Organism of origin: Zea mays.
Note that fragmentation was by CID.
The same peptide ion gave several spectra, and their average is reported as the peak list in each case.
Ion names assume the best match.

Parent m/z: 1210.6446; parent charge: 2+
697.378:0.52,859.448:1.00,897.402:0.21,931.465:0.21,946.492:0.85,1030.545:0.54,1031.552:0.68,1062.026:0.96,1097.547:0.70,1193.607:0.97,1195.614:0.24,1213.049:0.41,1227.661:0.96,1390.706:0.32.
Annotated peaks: 697.38 b7, 859.45 y8, 931.47 b9, 946.49 y9, 1030.55 b10, 1031.55 b10 iso1, 1062.03 y20²⁺, 1097.55 y21²⁺, 1193.61 b11, 1227.66 y12, 1390.71 y13
Possible peptides: {"LIAPSSQSFVYPALSPATQSSLR": 0.90}
Mods: none